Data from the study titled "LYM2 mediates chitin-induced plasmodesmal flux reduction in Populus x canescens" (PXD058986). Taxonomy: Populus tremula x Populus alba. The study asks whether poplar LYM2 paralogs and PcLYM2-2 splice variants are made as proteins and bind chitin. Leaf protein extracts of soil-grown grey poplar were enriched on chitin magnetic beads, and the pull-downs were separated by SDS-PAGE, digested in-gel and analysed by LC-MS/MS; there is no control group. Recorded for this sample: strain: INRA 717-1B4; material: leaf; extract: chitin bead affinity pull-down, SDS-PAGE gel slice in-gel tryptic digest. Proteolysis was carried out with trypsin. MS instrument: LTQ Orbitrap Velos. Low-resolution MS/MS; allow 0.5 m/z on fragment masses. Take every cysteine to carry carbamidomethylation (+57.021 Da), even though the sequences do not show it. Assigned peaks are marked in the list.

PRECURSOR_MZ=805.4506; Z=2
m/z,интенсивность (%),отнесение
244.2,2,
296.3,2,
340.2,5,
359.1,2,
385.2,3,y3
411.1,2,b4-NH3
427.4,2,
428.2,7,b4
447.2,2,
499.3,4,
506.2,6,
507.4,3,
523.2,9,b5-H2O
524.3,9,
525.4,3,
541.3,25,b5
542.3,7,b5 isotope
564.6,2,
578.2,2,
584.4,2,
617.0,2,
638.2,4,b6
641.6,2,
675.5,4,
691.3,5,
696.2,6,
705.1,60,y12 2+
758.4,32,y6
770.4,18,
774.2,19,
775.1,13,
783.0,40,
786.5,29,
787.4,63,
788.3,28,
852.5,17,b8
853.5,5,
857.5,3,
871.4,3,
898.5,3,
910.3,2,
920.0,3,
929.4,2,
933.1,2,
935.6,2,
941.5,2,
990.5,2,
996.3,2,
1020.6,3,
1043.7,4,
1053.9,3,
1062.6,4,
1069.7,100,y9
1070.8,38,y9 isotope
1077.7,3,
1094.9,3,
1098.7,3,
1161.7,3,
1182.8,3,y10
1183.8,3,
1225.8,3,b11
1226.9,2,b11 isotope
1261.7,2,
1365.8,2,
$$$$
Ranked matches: {"SNPEIPTLPYLPLR": 0.99}
Modifications: none
Chemical formula: C75H120N18O21
Calculated monoisotopic mass: 1608.8875 Da
Stretches of unproven order: S1-N2, P3-E4, T7-L8, P9-L11, P12-R14